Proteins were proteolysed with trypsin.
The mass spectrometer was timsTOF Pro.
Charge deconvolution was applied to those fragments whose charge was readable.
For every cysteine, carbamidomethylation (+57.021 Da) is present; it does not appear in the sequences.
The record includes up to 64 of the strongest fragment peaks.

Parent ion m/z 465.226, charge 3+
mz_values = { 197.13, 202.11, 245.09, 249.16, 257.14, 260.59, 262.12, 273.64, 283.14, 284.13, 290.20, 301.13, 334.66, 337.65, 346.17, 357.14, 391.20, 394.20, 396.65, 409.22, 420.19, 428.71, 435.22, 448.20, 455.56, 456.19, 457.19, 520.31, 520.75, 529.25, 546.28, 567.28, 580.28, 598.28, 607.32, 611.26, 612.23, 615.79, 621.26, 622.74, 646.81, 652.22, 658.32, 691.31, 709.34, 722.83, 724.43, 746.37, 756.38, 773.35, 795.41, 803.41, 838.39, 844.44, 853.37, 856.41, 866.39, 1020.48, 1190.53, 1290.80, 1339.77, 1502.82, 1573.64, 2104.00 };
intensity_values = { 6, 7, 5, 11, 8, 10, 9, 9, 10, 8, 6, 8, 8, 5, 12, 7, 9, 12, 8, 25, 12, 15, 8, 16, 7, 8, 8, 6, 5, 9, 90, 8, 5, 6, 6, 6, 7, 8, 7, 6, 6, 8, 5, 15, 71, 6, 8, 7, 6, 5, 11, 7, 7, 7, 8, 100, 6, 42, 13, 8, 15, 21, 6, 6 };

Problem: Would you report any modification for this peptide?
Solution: The answer is no.

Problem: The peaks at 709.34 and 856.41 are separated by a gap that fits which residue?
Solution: The separation is 147.07, consistent with phenylalanine (F) at residue mass 147.07.

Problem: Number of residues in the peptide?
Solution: The peptide has 10 residues.

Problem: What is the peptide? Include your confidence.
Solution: FNLYFYHFSR
Est. probability: 99%

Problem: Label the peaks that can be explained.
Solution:
- b2-NH3, 245.09
- b2, 262.12
- y4^2, 273.64
- internal-YH, 301.13
- y5-H2O^2, 346.17
- y3-H2O, 391.20
- y3, 409.22
- y6-NH3^2, 420.19
- y6^2, 428.71
- internal-FYH, 448.20
- y4-NH3, 529.25
- y4, 546.28
- internal-YFYH, 611.26
- y5, 709.34
- y6-H2O, 838.39
- y6, 856.41

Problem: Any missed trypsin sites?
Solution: No site was missed.